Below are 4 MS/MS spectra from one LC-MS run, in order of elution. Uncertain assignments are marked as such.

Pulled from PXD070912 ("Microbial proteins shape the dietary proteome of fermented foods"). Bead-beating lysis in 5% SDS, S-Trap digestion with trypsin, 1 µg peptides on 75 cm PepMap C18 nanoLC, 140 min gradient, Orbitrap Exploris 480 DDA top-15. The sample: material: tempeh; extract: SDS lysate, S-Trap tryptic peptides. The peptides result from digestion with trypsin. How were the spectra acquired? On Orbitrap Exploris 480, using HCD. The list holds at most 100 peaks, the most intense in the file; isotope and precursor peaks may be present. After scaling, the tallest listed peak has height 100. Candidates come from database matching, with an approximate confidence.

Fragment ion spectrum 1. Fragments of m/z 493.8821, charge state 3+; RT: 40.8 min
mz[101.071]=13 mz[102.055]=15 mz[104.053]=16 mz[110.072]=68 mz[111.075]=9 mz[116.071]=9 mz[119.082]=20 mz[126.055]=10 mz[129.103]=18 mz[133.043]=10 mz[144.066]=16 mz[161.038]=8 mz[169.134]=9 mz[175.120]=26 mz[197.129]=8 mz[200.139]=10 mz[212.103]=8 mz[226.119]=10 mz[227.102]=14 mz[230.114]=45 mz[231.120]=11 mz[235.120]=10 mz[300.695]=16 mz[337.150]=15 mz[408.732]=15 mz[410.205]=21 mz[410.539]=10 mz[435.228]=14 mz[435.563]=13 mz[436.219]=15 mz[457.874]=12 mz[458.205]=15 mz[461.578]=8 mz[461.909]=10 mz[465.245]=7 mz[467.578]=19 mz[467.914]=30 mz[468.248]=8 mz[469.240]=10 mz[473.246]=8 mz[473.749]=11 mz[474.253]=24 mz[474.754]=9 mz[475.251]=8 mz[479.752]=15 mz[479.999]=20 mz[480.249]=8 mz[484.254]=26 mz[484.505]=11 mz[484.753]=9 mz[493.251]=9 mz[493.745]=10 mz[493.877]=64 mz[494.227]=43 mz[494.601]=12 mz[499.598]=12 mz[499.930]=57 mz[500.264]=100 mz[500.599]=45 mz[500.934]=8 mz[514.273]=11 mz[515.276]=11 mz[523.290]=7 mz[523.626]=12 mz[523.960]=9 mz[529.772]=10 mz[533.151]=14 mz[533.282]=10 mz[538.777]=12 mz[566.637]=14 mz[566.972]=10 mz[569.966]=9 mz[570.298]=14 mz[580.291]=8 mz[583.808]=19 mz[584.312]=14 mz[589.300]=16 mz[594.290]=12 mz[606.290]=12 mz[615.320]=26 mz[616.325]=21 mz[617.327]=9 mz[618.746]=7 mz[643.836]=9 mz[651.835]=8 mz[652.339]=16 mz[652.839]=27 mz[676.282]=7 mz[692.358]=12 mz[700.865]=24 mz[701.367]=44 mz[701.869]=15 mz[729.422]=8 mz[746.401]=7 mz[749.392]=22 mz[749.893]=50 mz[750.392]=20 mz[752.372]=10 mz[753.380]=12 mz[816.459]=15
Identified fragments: 300.695 [y5^2+] | 729.422 [y6 +E] | 816.459 [y7 +S] | 408.732 [y7^2+] | 474.253 [y8^2+ +M] | 538.777 [y9^2+ +E] | 580.291 [y10^2+ +T[-18.0106]] | 533.151 [b4] | 618.746 [b10^2+] | 129.103 [y1-H2O] | 465.245 [y8-H2O^2+] | 529.772 [y9-H2O^2+] | 133.043 [a1] | 102.055 [imm. E] | 104.053 [imm. M] | 474.754 [y8^2+ isotope] | 475.251 [y8^2+ 2nd isotope]
Putative peptide: C[+57.0215]C[+57.0215]T[-18.0106]EMSELRSPK
ID confidence: 30%
Could also be: C[+57.0215]C[+57.0215]TE[-18.0106]MSELRSPK [10%]
Too few site-determining ions to place the modification firmly.

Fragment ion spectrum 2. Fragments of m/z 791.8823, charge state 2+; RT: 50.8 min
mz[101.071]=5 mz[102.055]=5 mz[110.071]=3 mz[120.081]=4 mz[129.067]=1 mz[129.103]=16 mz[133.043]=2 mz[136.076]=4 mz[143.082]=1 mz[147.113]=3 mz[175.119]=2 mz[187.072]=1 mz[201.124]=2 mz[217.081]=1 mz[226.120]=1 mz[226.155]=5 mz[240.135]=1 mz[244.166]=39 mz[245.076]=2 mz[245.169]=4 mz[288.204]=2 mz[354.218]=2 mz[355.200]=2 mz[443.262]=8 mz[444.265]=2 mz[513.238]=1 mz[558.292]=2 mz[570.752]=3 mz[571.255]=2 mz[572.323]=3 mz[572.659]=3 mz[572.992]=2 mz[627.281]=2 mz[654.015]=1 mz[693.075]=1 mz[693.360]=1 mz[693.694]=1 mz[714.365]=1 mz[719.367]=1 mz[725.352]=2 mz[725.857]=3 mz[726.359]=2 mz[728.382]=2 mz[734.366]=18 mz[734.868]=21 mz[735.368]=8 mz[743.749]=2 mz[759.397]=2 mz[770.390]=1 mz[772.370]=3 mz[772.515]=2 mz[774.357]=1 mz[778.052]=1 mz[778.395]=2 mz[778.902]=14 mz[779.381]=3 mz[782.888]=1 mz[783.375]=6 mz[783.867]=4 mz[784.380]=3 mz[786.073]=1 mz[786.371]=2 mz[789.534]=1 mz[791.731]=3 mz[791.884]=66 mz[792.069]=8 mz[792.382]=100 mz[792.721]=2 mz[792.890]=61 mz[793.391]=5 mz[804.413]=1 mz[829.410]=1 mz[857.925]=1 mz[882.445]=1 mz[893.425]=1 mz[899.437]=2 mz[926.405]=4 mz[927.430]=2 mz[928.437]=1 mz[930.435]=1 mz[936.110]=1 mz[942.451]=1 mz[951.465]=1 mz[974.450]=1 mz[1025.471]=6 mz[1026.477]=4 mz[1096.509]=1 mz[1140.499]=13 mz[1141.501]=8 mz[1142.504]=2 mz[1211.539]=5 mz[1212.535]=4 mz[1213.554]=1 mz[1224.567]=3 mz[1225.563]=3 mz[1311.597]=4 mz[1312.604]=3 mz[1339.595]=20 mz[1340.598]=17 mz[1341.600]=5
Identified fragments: 147.113 [y1 +K] | 244.166 [y2 +P] | 443.262 [y4 +AQ] | 558.292 [y5 +D] | 734.366 [y12^2+] | 926.405 [b7] | 1025.471 [b8 +V] | 513.238 [b8^2+] | 1140.499 [b9 +D] | 570.752 [b9^2+] | 1211.539 [b10 +A] | 1339.595 [b11 +Q] | 129.103 [y1-H2O] | 226.155 [y2-H2O] | 355.200 [y3-NH3] | 725.857 [y12-NH3^2+] | 1311.597 [a11] | 791.884 [prec^2+] | 187.072 [int. DA] | 217.081 [int. ES] | 226.120 [int. QP] | 101.071 [imm. Q] | 102.055 [imm. E] | 120.081 [imm. F] | 136.076 [imm. Y] | 245.169 [y2 isotope] | 444.265 [y4 isotope] | 571.255 [b9^2+ isotope] | 726.359 [y12-NH3^2+ isotope] | 734.868 [y12^2+ isotope] | 735.368 [y12^2+ 2nd isotope] | 792.382 [prec^2+ isotope] | 792.890 [prec^2+ 2nd isotope] | 793.391 [prec^2+ 3rd isotope] | 1026.477 [b8 isotope] | 1141.501 [b9 isotope] | 1142.504 [b9 2nd isotope] | 1212.535 [b10 isotope] | 1312.604 [a11 isotope] | 1340.598 [b11 isotope] | 1341.600 [b11 2nd isotope]
Putative peptide: N[+0.9840]QRESYFVDAQPK
ID confidence: 98%
Could also be: none close
Formula: C69H103N19O24
Theoretical neutral mass: 1581.7423 Da
Matched intensity: 80%
Backbone bonds with an ion: 7 of 12
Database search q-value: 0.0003
Order not shown by the fragments: Q2-F7

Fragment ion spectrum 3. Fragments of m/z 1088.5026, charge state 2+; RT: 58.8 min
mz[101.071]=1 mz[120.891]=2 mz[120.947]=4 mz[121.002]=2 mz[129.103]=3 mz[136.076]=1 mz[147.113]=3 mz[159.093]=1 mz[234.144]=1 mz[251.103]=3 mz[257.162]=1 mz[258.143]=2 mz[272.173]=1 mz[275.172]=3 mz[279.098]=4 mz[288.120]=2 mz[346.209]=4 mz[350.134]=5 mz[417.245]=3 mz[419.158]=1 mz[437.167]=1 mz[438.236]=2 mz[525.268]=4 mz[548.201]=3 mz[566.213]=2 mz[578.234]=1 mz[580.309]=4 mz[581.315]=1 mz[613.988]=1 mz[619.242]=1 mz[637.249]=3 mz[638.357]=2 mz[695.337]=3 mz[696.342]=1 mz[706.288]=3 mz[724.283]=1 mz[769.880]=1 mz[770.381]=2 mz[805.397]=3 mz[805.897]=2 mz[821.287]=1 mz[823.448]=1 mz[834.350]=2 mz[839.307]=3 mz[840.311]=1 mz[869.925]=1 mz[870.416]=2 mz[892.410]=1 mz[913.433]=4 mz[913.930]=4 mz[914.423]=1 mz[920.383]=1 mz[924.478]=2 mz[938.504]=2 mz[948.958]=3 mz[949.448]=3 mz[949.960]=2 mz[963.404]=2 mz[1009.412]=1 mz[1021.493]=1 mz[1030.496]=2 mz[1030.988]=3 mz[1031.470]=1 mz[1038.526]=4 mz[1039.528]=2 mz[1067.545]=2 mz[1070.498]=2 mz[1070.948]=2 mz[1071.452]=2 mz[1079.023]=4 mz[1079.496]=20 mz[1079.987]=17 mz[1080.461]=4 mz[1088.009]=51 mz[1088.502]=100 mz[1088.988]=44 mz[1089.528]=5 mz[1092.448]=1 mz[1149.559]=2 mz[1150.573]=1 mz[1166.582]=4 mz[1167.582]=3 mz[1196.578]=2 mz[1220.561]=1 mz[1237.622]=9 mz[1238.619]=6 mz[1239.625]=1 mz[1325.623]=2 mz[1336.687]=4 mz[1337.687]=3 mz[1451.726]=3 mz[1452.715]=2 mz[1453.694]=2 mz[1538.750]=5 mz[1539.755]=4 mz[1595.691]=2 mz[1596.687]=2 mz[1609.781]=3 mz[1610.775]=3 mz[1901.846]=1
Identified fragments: 147.113 [y1 +K] | 275.172 [y2 +Q] | 346.209 [y3 +A] | 417.245 [y4 +A] | 580.309 [y5 +Y] | 695.337 [y6 +D] | 924.478 [y8 +TK] | 1038.526 [y9 +N] | 1166.582 [y10 +Q] | 1237.622 [y11 +A] | 1336.687 [y12 +V] | 1451.726 [y13 +D] | 1538.750 [y14 +S] | 769.880 [y14^2+] | 1609.781 [y15 +A] | 805.397 [y15^2+] | 869.925 [y16^2+ +E] | 913.433 [y17^2+ +S] | 948.958 [y18^2+ +A] | 1030.496 [y19^2+ +Y] | 279.098 [b2 +DY] | 350.134 [b3 +A] | 437.167 [b4 +S] | 566.213 [b5 +E] | 637.249 [b6 +A] | 724.283 [b7 +S] | 839.307 [b8 +D] | 1009.412 [b10 +VA] | 1595.691 [b15] | 129.103 [y1-H2O] | 257.162 [y2-H2O] | 258.143 [y2-NH3] | 1021.493 [y9-NH3] | 1149.559 [y10-NH3] | 419.158 [b4-H2O] | 548.201 [b5-H2O] | 619.242 [b6-H2O] | 821.287 [b8-H2O] | 251.103 [a2] | 1079.496 [prec-NH3^2+] | 288.120 [int. ASE] | 101.071 [imm. Q] | 136.076 [imm. Y] | 581.315 [y5 isotope] | 696.342 [y6 isotope] | 770.381 [y14^2+ isotope] | 805.897 [y15^2+ isotope] | 840.311 [b8 isotope] | 913.930 [y17^2+ isotope] | 1039.528 [y9 isotope] | 1167.582 [y10 isotope] | 1238.619 [y11 isotope] | 1239.625 [y11 2nd isotope] | 1337.687 [y12 isotope] | 1539.755 [y14 isotope] | 1596.687 [b15 isotope] | 1610.775 [y15 isotope]
Putative peptide: DYASEASDVAQNTKDYAAQK via the M+1 peak
ID confidence: 99%
Could also be: none close
Formula: C91H139N25O37
Theoretical neutral mass: 2173.9764 Da
Matched intensity: 36%
Backbone bonds with an ion: 18 of 19
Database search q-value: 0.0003
Order not shown by the fragments: T13-K14

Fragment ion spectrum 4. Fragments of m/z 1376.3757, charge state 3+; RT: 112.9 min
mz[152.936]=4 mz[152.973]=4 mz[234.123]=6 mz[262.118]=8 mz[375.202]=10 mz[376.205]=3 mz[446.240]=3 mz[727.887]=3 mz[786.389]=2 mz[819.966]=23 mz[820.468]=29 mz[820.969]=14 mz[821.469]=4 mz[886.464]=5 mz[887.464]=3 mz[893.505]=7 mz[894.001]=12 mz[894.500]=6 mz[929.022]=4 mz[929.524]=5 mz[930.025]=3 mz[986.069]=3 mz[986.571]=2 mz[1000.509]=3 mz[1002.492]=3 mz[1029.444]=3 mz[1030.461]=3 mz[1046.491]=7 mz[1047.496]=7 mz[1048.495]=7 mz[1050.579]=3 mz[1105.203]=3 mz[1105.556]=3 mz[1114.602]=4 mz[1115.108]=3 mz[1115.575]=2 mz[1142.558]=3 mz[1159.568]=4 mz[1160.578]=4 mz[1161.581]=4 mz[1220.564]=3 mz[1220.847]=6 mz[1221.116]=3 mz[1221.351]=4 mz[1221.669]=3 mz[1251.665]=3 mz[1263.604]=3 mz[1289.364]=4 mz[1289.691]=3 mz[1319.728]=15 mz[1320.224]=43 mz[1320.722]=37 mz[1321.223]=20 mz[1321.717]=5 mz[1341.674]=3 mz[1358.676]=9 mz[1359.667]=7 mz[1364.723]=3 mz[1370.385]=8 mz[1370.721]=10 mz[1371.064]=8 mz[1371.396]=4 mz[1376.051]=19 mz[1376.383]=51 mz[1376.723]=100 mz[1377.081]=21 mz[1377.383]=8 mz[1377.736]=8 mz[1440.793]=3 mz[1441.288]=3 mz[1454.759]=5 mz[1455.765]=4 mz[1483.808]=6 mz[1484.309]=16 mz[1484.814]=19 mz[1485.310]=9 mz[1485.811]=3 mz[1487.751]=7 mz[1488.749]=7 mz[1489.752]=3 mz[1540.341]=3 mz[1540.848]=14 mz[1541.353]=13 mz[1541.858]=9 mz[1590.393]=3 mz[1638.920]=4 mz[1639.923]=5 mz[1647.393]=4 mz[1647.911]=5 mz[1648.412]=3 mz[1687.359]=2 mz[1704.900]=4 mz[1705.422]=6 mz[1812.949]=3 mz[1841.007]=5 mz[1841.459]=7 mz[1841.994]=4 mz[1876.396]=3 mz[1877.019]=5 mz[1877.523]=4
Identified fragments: 1639.923 [y15] | 820.468 [y15^2+] | 894.001 [y16^2+ +F] | 929.524 [y17^2+ +A] | 986.069 [y18^2+ +L] | 1050.579 [y19^2+ +E] | 1114.602 [y20^2+ +Q] | 1320.224 [y24^2+] | 1440.793 [y26^2+ +QI] | 1484.309 [y27^2+ +S] | 1540.848 [y28^2+ +I] | 1590.393 [y29^2+ +V] | 1647.393 [y30^2+ +N] | 1704.900 [y31^2+ +D] | 262.118 [b2 +NF] | 375.202 [b3 +L] | 446.240 [b4 +A] | 1046.491 [b10] | 1159.568 [b11 +I] | 1487.751 [b14 +SQI] | 1841.007 [y17-NH3] | 1029.444 [b10-NH3] | 1142.558 [b11-NH3] | 234.123 [a2] | 1370.385 [prec-NH3^3+] | 1376.051 [prec^3+] | 376.205 [b3 isotope] | 820.969 [y15^2+ isotope] | 821.469 [y15^2+ 2nd isotope] | 894.500 [y16^2+ isotope] | 930.025 [y17^2+ isotope] | 986.571 [y18^2+ isotope] | 1047.496 [b10 isotope] | 1048.495 [b10 2nd isotope] | 1115.108 [y20^2+ isotope] | 1160.578 [b11 isotope] | 1161.581 [b11 2nd isotope] | 1320.722 [y24^2+ isotope] | 1321.223 [y24^2+ 2nd isotope] | 1321.717 [y24^2+ 3rd isotope] | 1370.721 [prec-NH3^3+ isotope] | 1371.064 [prec-NH3^3+ 2nd isotope] | 1371.396 [prec-NH3^3+ 3rd isotope] | 1376.383 [prec^3+ isotope] | 1376.723 [prec^3+ 2nd isotope] | 1441.288 [y26^2+ isotope] | 1484.814 [y27^2+ isotope] | 1485.310 [y27^2+ 2nd isotope] | 1485.811 [y27^2+ 3rd isotope] | 1488.749 [b14 isotope] | 1489.752 [b14 2nd isotope] | 1541.353 [y28^2+ isotope] | 1541.858 [y28^2+ 2nd isotope]
Putative peptide: NFLAGSQDNVISQIPSQVQELAFPGSAQ[+0.9840]AVEKLLKNQR via the M+1 peak
ID confidence: 90%
Could also be: none close
Formula: C181H293N51O59
Theoretical neutral mass: 4125.1495 Da
Matched intensity: 71%
Backbone bonds with an ion: 16 of 37
Order not shown by the fragments: N1-F2, G5-Q7, Q13-I14, P15-V18, P24-R38